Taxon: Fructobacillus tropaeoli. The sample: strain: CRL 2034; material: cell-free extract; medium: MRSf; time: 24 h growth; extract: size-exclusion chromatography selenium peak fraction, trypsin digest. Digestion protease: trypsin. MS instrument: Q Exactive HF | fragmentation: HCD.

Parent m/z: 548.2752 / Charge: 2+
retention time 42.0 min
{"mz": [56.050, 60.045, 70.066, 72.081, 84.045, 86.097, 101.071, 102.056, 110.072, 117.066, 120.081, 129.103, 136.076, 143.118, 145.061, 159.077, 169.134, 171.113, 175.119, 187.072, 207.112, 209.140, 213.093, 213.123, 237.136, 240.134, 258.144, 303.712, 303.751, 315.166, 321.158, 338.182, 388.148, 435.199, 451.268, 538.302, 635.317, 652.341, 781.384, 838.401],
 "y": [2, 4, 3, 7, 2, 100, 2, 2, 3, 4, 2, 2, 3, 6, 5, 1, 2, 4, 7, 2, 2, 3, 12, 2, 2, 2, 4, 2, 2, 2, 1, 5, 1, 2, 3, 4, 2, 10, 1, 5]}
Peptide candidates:
- SIGGVSASFDR (prob. 85%)
Modified residues: none; Elemental formula: C46H74N14O17; Monoisotopic mass: 1094.5356 Da; Precursor error: +0.2 ppm; Share of listed intensity explained: 64%; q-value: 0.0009; Protein match: HTH cro/C1-type domain-containing protein (R53137_KAKDMLNK_00261, A0ABM9MNL8); Protein's organism: Fructobacillus tropaeoli; Stretches of unproven order: S1-G3, V5-D10
Ion assignments: 60.045 (a1), 72.081 (immonium V), 86.097 (immonium L/I), 120.081 (immonium F), 143.118 (internal IG-CO), 159.077 (internal SA), 171.113 (internal IG), 175.119 (y1), 240.134 (b3-H2O), 258.144 (b3), 315.166 (b4), 781.384 (y7), 838.401 (y8)